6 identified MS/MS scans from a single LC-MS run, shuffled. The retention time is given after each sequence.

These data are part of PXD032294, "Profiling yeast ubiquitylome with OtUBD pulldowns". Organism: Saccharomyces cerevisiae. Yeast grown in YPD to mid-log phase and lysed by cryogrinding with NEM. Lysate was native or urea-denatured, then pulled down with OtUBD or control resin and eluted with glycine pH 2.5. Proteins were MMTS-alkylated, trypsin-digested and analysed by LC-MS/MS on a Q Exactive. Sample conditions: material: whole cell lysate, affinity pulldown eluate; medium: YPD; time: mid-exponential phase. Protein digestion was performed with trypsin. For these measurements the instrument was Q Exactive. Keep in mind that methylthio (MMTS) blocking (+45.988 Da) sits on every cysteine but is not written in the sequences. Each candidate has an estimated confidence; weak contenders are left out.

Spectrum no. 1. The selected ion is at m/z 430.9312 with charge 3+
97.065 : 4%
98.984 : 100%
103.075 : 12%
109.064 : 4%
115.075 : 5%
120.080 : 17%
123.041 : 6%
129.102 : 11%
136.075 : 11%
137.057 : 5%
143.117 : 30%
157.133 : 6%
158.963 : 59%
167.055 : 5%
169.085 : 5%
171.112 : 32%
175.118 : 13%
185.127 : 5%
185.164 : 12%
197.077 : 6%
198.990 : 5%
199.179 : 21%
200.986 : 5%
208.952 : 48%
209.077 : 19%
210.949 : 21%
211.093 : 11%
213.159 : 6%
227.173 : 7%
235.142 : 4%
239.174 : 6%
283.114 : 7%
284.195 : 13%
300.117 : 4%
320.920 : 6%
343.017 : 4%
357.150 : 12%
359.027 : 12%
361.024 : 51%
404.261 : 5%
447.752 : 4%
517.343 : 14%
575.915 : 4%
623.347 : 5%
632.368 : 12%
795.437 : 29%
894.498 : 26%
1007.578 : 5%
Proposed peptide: VAIIVYDITKR
How sure: 99%
Assignments:
175.118	y1
404.261	y3
517.343	y4
632.368	y5
795.437	y6
894.498	y7
447.752	y7^2
1007.578	y8
171.112	b2
284.195	b3
143.117	a2
136.075	imm(Y)
Recorded at 105.5 min

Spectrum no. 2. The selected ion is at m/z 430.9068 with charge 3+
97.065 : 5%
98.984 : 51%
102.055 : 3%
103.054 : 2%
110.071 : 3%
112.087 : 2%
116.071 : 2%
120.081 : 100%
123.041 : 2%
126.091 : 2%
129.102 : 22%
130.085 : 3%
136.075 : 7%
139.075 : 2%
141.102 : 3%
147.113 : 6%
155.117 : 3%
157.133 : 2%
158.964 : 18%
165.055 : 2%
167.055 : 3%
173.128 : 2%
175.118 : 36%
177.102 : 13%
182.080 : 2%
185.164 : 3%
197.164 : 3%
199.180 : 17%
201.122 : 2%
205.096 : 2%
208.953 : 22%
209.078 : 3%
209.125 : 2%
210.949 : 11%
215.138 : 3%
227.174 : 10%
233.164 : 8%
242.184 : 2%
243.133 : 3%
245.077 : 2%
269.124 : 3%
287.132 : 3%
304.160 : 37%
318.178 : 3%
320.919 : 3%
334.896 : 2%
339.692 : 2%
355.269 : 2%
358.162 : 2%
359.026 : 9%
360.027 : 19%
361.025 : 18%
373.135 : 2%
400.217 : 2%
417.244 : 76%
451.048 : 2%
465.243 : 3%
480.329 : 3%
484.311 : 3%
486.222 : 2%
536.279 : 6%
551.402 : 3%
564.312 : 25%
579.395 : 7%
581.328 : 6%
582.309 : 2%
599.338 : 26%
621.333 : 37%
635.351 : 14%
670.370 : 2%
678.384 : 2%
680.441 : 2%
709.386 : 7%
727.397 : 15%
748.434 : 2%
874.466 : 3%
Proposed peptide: KLLEDAGFIER
How sure: 99%
Assignments:
175.118	y1
304.160	y2
417.244	y3
209.125	y3^2
564.312	y4
621.333	y5
242.184	b2
355.269	b3
484.311	b4
599.338	b5
670.370	b6
727.397	b7
874.466	b8
287.132	y2-NH3
400.217	y3-NH3
581.328	b5-H2O
582.309	b5-NH3
709.386	b7-H2O
177.102	internal-GF-CO
205.096	internal-GF
215.138	internal-LE-CO
243.133	internal-LE
245.077	internal-ED
358.162	internal-LED
373.135	internal-EDAG
102.055	imm(E)
112.087	imm(R-NH3)
120.081	imm(F)
Probably mixed in: LLVAFGNK, charge 2, m/z 431.26; its peaks: y1 147.113, b2 227.174, y3 318.178, y4 465.243, y5 536.279, y6 635.351, y7 748.434
Recorded at 91.4 min

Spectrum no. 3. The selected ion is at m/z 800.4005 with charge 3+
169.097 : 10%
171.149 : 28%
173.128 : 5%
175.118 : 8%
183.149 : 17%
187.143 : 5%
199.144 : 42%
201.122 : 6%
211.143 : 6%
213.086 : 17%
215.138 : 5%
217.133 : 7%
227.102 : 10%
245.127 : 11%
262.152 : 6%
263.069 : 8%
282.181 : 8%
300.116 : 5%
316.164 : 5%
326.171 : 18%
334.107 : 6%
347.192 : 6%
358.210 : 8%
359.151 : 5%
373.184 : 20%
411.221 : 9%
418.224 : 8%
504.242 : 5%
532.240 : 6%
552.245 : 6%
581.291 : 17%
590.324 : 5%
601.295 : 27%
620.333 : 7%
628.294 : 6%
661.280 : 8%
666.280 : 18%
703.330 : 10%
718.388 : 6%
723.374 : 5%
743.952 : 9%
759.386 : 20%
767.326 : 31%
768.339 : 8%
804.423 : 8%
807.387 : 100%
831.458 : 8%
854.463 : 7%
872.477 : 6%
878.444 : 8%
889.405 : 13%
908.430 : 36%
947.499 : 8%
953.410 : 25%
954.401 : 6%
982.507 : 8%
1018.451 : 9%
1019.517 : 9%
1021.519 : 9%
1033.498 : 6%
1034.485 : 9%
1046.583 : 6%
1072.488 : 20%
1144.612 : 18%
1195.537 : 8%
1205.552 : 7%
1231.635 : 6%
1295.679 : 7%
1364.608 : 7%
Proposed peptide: VVFPFQLDVADM[Oxidation]LTPEYAAEK
How sure: 99%
Assignments:
347.192	y3
418.224	y4
581.291	y5
807.387	y7
908.430	y8
1021.519	y9
199.144	b2
590.324	b5
718.388	b6
1231.635	b11
171.149	a2
334.107	internal-ADM[Oxidation]
373.184	internal-PFQ
504.242	internal-FQLD
532.240	internal-PEYAA
601.295	internal-PFQLD
661.280	internal-PEYAAE
Recorded at 160.1 min

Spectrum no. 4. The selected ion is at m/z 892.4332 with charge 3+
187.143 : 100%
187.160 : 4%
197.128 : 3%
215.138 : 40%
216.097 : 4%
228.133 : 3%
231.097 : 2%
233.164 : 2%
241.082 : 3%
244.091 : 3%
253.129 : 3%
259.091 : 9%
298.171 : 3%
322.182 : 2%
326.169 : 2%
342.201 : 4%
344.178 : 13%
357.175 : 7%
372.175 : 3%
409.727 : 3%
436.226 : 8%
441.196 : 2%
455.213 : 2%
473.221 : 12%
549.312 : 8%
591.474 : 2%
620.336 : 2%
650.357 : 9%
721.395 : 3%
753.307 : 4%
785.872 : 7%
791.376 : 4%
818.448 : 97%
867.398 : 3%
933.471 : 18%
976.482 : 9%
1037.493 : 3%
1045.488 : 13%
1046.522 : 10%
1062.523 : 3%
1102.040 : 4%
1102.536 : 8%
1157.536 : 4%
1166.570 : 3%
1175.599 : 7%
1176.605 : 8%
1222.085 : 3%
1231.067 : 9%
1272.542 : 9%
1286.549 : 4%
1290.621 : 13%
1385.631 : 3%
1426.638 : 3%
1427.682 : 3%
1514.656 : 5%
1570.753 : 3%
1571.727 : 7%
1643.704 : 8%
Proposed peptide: KTLEEINEQYHDEIDPATLNFR
How sure: 99%
Assignments:
322.182	y2
436.226	y3
549.312	y4
650.357	y5
721.395	y6
818.448	y7
409.727	y7^2
933.471	y8
1175.599	y10
1290.621	y11
1427.682	y12
326.169	internal-IDP
344.178	internal-TLE
357.175	internal-EIN
372.175	internal-LEE
455.213	internal-EIDP
473.221	internal-TLEE
1176.605	y10 13C
Recorded at 156.4 min

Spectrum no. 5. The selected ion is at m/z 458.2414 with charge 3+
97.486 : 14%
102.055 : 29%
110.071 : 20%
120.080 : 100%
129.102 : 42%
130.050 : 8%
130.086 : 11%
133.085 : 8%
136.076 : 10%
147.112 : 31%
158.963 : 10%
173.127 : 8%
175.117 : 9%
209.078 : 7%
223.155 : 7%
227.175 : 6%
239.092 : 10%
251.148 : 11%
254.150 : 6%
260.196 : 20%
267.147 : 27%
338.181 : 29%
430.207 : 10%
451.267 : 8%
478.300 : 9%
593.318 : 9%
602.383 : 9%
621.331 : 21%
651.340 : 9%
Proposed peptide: SLHLAEEDAFLK
How sure: 99%
Assignments:
147.112	y1
260.196	y2
478.300	y4
338.181	b3
451.267	b4
651.340	b6
129.102	y1-H2O
130.086	y1-NH3
173.127	a2
223.155	internal-LH-CO
251.148	internal-LH
102.055	imm(E)
110.071	imm(H)
120.080	imm(F)
Recorded at 104.7 min

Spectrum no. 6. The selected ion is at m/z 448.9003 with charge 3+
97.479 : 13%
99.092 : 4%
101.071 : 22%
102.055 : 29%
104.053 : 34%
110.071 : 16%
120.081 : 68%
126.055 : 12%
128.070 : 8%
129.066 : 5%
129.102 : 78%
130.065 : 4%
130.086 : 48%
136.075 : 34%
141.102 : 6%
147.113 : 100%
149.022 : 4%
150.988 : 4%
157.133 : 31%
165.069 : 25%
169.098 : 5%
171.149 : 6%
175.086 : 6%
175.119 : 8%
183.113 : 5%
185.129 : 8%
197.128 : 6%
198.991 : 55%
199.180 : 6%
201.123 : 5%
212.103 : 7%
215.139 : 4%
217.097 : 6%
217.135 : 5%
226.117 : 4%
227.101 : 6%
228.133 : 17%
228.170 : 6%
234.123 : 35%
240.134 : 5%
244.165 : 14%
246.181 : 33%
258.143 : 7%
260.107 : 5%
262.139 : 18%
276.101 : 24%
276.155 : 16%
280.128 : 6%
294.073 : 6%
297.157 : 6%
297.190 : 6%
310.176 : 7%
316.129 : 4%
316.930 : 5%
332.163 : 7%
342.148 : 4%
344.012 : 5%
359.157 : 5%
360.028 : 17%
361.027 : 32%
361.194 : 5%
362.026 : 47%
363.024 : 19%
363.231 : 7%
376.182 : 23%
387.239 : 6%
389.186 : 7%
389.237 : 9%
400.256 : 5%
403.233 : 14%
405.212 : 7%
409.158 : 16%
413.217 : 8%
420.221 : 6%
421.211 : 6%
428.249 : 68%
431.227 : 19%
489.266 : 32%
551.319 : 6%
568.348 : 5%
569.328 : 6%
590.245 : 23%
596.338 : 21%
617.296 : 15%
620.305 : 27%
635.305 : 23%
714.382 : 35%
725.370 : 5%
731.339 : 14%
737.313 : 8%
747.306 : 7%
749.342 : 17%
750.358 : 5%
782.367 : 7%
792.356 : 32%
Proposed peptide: KADLPAEMLNDK
How sure: 99%
Assignments:
147.113	y1
262.139	y2
376.182	y3
489.266	y4
620.305	y5
749.342	y6
428.249	b4
596.338	b6
129.102	y1-H2O
130.086	y1-NH3
359.157	y3-NH3
731.339	y6-H2O
183.113	b2-NH3
297.157	b3-H2O
400.256	a4
102.055	imm(E)
104.053	imm(M)
Recorded at 77.8 min